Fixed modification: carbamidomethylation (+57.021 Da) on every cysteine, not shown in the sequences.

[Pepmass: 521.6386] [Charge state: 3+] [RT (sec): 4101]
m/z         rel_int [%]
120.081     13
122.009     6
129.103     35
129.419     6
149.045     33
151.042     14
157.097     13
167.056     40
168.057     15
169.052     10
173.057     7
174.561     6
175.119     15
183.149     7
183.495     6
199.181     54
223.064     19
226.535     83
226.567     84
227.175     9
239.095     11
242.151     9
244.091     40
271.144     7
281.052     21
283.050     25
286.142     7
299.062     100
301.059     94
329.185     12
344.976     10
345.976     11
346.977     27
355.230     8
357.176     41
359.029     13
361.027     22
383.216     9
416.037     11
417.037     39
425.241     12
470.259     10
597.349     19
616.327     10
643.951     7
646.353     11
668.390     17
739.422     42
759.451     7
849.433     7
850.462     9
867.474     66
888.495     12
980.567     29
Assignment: ILDGALIQAATLAHR
ID confidence: firm
Calculated monoisotopic mass: 1561.8940 Da | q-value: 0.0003 | Observed mass: 1561.894 Da | Order not fixed by the main ion series: D3-A5, T11-L12, A13-H14
Ions assigned:
- y1, 175.119
- a2, 199.181
- b2, 227.175
- int(GAL), 242.151
- int(LDG), 286.142
- int(LDGA), 357.176
- y3, 383.216
- y8-H2O++, 425.241
- b5, 470.259
- y5, 597.349
- y6, 668.390
- y7, 739.422
- y8-NH3, 850.462
- y8, 867.474
- y9, 980.567

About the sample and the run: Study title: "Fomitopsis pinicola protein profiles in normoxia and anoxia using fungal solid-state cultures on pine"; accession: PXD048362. The sample derives from Fomitopsis pinicola. The protease here was trypsin. The instrument in this experiment was Orbitrap Exploris 480.